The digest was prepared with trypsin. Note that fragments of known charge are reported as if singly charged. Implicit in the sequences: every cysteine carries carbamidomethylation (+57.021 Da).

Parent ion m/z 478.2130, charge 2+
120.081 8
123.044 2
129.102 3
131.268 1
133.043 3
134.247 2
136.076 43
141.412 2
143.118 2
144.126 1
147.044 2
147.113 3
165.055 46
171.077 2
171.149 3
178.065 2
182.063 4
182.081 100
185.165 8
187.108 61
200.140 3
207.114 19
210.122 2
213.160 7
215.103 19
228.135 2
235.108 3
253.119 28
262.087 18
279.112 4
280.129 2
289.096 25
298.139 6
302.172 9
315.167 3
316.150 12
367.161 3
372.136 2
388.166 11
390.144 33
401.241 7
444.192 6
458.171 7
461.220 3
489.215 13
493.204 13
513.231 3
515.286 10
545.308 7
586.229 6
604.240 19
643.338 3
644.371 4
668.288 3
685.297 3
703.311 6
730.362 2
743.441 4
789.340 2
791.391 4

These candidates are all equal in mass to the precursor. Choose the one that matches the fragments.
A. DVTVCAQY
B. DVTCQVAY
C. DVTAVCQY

B, DVTCQVAY.

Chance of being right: 98%
Peak identities:
133.043 immonium C(cam)
136.076 immonium Y
182.081 y1
187.108 a2
200.140 int QV-28
215.103 b2
228.135 int QV
235.108 y2-18
253.119 y2
262.087 int TC
289.096 int CQ
298.139 b3-18
316.150 b3
372.136 int TCQ-18
388.166 int CQV
390.144 int TCQ
458.171 b4-18
489.215 int VTCQ
586.229 b5-18
604.240 b5
685.297 b6-18
703.311 b6